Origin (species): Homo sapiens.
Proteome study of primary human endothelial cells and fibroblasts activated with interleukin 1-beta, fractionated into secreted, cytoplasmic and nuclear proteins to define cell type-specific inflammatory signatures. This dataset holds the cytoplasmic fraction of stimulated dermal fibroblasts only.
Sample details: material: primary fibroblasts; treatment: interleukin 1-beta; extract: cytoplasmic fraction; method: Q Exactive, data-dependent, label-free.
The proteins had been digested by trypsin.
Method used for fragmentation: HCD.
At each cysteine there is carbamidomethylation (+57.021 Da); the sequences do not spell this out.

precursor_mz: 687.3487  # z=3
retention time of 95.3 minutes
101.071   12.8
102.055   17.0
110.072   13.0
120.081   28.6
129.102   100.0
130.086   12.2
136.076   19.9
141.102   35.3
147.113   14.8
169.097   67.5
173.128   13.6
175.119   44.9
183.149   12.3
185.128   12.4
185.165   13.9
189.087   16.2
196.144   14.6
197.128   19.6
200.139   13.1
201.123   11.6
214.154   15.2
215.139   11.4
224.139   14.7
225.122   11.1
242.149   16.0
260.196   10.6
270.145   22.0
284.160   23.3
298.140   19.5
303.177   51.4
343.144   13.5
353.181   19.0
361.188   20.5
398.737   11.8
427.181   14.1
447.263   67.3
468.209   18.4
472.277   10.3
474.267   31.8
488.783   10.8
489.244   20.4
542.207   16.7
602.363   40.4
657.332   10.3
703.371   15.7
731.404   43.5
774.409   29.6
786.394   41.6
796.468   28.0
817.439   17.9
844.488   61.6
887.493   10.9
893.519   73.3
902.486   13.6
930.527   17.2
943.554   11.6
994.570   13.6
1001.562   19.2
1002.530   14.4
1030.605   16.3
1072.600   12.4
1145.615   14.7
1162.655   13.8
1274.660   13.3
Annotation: y1 +R 175.119 | y3 +GE 361.188 | y4 +L 474.267 | y5 +K 602.363 | y6 +E 731.404 | y7 +L 844.488 | y8 +V 943.554 | y8^2 472.277 | y10 +DS 1145.615 | y11 +E 1274.660 | b4 489.244 | b6 +PA 657.332 | internal PAE 298.140 | internal PAEE 427.181 | internal PAEED 542.207 | imm E 102.055
Suggested sequence: KCSLPAEEDSVLEKLGER
Conf.: firm, 99%
Alternative assignments: none
Modifications: only the fixed ones
Formula: C86H146N24O32S
Monoisotopic mass: 2059.0256 Da
Protein's organism: Homo sapiens